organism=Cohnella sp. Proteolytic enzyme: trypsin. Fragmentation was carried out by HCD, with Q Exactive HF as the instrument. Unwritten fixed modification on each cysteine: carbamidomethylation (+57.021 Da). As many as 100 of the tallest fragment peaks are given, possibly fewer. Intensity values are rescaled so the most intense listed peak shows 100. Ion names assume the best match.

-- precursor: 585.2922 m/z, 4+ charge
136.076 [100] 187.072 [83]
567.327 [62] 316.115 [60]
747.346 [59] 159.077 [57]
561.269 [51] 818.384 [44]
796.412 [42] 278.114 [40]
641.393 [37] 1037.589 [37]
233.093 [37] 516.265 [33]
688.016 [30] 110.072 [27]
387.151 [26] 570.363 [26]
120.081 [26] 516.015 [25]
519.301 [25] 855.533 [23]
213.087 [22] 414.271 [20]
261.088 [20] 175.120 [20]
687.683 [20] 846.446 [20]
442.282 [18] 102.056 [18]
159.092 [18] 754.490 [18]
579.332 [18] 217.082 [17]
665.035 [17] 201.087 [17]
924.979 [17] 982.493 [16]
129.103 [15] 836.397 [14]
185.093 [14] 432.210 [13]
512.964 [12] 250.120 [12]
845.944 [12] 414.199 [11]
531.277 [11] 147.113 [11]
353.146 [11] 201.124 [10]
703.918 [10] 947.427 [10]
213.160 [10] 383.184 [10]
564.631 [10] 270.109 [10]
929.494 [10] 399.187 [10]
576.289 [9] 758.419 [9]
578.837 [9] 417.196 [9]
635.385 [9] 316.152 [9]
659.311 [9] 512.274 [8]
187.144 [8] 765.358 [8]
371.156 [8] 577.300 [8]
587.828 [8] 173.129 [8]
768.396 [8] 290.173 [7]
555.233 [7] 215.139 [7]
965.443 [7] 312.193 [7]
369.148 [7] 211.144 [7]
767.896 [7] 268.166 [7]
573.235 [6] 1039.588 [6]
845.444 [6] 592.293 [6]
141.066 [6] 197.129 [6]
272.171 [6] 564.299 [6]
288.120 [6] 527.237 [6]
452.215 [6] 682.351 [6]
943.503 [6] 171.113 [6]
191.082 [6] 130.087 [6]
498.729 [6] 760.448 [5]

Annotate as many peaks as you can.
175.12 = y1, 272.17 = y2, 442.28 = y4, 579.33 = y5, 290.17 = y5++, 1037.59 = y9, 519.30 = y9++, 587.83 = y10++, 767.90 = y13++, 512.27 = y13+++, 796.41 = y14++, 531.28 = y14+++, 845.94 = y15++, 564.30 = y15+++, 924.98 = y17++, 982.49 = y18++, 687.68 = y19+++, 516.02 = y19++++, 278.11 = b2, 760.45 = y7-NH3, 261.09 = b2-NH3, 250.12 = a2, 268.17 = GLP internal, 270.11 = PDG internal, 371.16 = PDGT internal, 110.07 = Imm-H, 136.08 = Imm-Y, 159.09 = Imm-W, 516.27 = y19++++ M+1, 564.63 = y15+++ M+1, 688.02 = y19+++ M+1, 768.40 = y13++ M+1, 846.45 = y15++ M+1

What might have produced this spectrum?
YNPDGTVGSSWHPYVVHGLPR, high